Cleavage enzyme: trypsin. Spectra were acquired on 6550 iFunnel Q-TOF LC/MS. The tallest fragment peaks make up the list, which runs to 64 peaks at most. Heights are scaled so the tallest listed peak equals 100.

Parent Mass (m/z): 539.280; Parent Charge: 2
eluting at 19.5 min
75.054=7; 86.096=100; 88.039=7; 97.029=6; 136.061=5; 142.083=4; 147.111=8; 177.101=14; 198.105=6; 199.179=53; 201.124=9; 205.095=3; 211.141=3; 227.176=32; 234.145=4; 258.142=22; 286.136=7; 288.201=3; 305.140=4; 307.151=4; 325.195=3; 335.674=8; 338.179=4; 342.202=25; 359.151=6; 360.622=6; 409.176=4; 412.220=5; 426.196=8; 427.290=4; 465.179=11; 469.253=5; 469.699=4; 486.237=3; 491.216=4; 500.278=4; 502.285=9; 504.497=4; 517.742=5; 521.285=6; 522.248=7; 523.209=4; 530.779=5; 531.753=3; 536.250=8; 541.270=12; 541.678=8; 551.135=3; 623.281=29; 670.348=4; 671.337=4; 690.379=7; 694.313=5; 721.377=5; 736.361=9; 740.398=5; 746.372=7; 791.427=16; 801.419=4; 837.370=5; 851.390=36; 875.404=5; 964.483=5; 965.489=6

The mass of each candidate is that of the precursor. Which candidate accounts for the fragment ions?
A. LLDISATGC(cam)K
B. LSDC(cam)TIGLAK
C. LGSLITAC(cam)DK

A
Count of matched b and y ions: 9 for A, 3 for B and 3 for C.

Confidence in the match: 99%
Ion assignments: 86.096 immonium L/I; 88.039 immonium D; 147.111 y(1); 199.179 a(2); 201.124 int IS; 227.176 b(2); 342.202 b(3); 426.196 y(8)^2; 530.779 parent-17^2; 536.250 y(5); 623.281 y(6); 736.361 y(7); 851.390 y(8); 964.483 y(9); 965.489 y(9)+i